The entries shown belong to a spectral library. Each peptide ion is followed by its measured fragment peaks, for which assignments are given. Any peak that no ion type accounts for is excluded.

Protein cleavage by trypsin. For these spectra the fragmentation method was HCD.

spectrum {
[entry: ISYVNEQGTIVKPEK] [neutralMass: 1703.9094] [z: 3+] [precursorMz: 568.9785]
m/z | Relative intensity | Ion
----- | ----- | -----
129.103 | 366 | y1-H2O
130.086 | 214 | y1-NH3
136.076 | 1000 | Y immonium
147.113 | 441 | y1
173.129 | 165 | a2
199.107 | 41 | int PE-CO
201.124 | 162 | b2
214.119 | 62 | int VN
216.098 | 54 | int NE-CO
223.108 | 248 | int SY-CO
226.082 | 50 | int NE-H2O
227.104 | 55 | int PE
228.171 | 46 | int VK
235.144 | 246 | int YV-CO
244.093 | 102 | int NE
251.103 | 176 | int SY
254.149 | 41 | int GTI-H2O
258.145 | 30 | y2-H2O
263.139 | 71 | int YV
272.160 | 45 | int GTI
276.157 | 30 | y2
343.160 | 35 | int VNE
346.177 | 86 | b3-H2O
350.169 | 36 | int SYV
355.200 | 57 | y3-H2O
371.229 | 57 | int GTIV
372.151 | 54 | int NEQ
373.208 | 432 | y3
377.180 | 33 | int YVN
501.304 | 205 | y4
555.809 | 33 | y10-H2O^2
600.373 | 122 | y5
613.326 | 39 | y11-NH3^2
621.840 | 110 | y11^2
671.379 | 63 | y12^2
713.455 | 76 | y6
752.903 | 39 | y13^2
796.422 | 75 | y14^2
814.512 | 54 | y7
871.526 | 167 | y8
982.562 | 53 | y9-NH3
999.584 | 99 | y9
1128.628 | 66 | y10
1242.673 | 107 | y11
}
Conf.: very strong, 99%

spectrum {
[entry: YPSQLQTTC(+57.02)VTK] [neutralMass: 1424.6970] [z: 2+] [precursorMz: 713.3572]
m/z | Relative intensity | Ion
----- | ----- | -----
101.072 | 211 | Q immonium
129.103 | 269 | y1-H2O
130.087 | 179 | y1-NH3
133.043 | 181 | C(cam) immonium
136.076 | 1000 | Y immonium
147.113 | 341 | y1
157.097 | 183 | int PS-CO
167.082 | 59 | int PS-H2O
185.093 | 258 | int PS
216.098 | 306 | int SQ
230.150 | 115 | y2-H2O
233.129 | 553 | a2
242.150 | 97 | int QL
248.161 | 647 | y2
261.124 | 404 | b2
295.140 | 344 | int PSQ-H2O
313.151 | 416 | int PSQ
329.182 | 63 | int SQL
330.145 | 74 | b3-H2O
347.230 | 128 | y3
348.156 | 218 | b3
361.154 | 93 | int TC(+57.02)V
426.235 | 217 | int PSQL
448.221 | 60 | a4
458.202 | 106 | b4-H2O
476.214 | 187 | b4
507.260 | 279 | y4
530.779 | 62 | y9-H2O^2
554.298 | 124 | int PSQLQ
561.304 | 109 | a5
589.302 | 86 | b5
608.310 | 283 | y5
622.821 | 75 | y11-H2O^2
623.314 | 240 | y11-NH3^2
631.825 | 660 | y11^2
704.348 | 83 | precursor-H2O^2
709.355 | 585 | y6
717.358 | 76 | b6
818.406 | 55 | b7
819.400 | 127 | y7-H2O
820.392 | 267 | y7-NH3
837.414 | 556 | y7
901.438 | 50 | b8-H2O
950.498 | 612 | y8
1061.530 | 167 | y9-NH3
1078.555 | 209 | y9
1147.572 | 78 | y10-H2O
1165.589 | 713 | y10
1262.634 | 141 | y11
}
Conf.: very strong, 99%